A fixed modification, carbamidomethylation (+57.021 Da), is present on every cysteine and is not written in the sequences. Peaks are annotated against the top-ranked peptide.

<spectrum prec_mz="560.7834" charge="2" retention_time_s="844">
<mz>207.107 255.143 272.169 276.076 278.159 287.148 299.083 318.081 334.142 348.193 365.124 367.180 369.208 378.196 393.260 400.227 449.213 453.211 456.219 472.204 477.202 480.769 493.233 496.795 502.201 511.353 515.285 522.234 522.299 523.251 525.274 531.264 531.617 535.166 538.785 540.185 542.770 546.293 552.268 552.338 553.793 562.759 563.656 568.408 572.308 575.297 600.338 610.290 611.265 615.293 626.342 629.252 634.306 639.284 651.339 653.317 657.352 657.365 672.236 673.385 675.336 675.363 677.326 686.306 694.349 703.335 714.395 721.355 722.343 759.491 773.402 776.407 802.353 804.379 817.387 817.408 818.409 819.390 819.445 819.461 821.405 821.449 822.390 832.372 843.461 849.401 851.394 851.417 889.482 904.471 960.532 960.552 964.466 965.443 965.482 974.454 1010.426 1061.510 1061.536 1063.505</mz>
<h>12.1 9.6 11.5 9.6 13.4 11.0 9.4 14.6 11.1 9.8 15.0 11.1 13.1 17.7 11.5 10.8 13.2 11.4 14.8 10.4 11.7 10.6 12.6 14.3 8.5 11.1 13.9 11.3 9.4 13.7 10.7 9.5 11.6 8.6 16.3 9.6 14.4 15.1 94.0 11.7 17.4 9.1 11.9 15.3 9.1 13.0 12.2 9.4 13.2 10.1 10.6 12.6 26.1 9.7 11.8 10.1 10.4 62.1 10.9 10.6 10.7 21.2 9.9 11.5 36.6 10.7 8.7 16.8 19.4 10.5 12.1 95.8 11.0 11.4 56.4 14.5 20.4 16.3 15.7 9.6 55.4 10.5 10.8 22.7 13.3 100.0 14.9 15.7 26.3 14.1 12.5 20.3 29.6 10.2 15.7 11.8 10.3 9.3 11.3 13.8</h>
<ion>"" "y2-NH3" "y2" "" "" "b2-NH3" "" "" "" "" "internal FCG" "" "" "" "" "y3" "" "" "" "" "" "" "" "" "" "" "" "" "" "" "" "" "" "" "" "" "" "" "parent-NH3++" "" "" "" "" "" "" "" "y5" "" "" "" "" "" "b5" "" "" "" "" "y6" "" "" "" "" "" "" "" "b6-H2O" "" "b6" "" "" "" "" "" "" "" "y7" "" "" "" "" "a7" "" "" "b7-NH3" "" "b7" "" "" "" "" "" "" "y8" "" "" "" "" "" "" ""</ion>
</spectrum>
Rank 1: RFCGLSQPR
Certainty: almost certain
Mods: only the fixed ones
Calculated monoisotopic mass: 1119.5607 Da
Precursor mass error: -7.6 ppm
Bonds covered: 7 of 8
Protein's organism: Homo sapiens
Observed mass: 1119.552 Da

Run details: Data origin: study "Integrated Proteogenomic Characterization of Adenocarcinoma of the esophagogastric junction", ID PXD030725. Sample organism: Homo sapiens. Experimental condition: material: esophagogastric junction tissue. The sample was digested using trypsin. MS instrument: autoflex.